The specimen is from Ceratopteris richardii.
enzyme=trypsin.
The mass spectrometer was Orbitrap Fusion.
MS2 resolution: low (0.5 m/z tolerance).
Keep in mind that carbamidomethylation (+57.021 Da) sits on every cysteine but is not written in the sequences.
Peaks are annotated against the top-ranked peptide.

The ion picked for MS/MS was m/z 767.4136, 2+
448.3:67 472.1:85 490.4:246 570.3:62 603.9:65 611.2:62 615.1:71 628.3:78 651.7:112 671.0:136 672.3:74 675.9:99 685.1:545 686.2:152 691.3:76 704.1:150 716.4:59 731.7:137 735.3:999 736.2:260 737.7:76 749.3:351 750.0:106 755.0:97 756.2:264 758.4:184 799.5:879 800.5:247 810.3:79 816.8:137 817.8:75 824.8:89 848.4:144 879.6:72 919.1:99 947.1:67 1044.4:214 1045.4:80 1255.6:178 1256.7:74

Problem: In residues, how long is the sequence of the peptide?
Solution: Residue count: 13.

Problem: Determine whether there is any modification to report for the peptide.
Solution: No, there is none to report.

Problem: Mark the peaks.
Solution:
y6: 735.3
y7: 848.4
y9: 1044.4
b4: 490.4
b7: 799.5
b11: 1255.6
b11 2+: 628.3
b12 2+: 685.1
b4-H2O: 472.1
b5-NH3: 570.3
b8-NH3: 879.6
p-H2O 2+: 758.4
y6 isotope: 736.2
b7 isotope: 800.5
y9 isotope: 1045.4
b11 isotope: 1256.7

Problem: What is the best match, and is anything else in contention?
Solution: KFLTPVIPDDEIF - 0.99

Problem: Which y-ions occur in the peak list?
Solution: y6, y7 and y9.

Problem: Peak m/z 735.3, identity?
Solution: mz=735.3; ion=y6; description=the last 6 residues (PDDEIF), charge 1+